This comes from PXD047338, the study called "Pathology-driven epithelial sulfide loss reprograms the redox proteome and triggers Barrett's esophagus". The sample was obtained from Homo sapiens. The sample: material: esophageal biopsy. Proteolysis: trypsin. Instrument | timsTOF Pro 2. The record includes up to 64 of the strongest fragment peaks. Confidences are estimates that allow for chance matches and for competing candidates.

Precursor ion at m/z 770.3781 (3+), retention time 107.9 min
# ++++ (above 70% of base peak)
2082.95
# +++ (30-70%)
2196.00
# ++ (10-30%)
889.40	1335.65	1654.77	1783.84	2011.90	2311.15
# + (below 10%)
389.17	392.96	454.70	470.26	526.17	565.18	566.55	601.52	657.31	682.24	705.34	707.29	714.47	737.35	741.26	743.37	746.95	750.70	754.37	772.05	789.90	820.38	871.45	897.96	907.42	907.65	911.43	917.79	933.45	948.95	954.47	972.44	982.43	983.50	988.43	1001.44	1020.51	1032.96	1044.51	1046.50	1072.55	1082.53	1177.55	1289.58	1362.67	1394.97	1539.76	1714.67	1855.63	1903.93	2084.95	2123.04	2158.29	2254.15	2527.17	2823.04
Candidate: ILADLEDYLNELW(+15.99)EDKEGK
Posterior probability: 90%
PTMs: oxidation on W13
Calculated mass: 2308.1111 Da
Precursor error: +0.6 ppm
Explained intensity: 46%
Backbone bonds with an ion: 10 of 18
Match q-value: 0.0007
Precursor neutral mass: 2308.112 Da
Peak assignments: 705.34 y6, 889.40 y7-H2O, 907.42 y7, 933.45 b8, 948.95 y15^2, 1020.51 y8, 1032.96 y17-H2O^2, 1044.51 b17-H2O^2, 1654.77 y13, 1783.84 y14, 2011.90 y16, 2082.95 y17, 2196.00 y18